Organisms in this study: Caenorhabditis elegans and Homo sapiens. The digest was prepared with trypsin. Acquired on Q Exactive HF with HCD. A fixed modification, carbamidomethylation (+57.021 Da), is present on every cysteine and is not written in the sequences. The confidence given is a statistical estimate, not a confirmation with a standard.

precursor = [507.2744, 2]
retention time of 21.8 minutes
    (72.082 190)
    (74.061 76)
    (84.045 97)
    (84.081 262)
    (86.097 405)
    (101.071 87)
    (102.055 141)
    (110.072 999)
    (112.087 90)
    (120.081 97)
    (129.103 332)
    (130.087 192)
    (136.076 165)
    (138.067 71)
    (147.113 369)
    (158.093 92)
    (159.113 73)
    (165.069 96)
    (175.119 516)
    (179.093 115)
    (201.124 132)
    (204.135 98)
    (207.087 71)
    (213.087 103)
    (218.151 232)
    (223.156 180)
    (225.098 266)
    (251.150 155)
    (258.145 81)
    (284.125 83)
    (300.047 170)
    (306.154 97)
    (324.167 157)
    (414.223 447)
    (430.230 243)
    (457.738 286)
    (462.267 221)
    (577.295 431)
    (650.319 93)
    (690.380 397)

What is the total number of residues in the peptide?
Length: 9 residues.

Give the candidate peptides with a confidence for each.
VSHIDSVTR
Confidence in the match: 99%
Alternatives: nothing close

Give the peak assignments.
175.119: y_1 | 462.267: y_4 | 577.295: y_5 | 690.380: y_6 | 414.223: y_7++ | 457.738: y_8++ | 324.167: b_3 | 158.093: y_1-NH3 | 306.154: b_3-H2O | 159.113: a_2 | 201.124: VT internal | 207.087: SH-H2O internal | 223.156: HI-CO internal | 225.098: SH internal | 251.150: HI internal | 72.082: imm. V | 74.061: imm. T | 86.097: imm. L/I | 110.072: imm. H | 112.087: imm. R-NH3

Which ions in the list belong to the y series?
y1, y4, y5, y6, y7 and y8.

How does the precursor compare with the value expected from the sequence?
By calculation the m/z is 507.2724, which means an error of +4.0 ppm.

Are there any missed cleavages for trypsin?
No site was missed.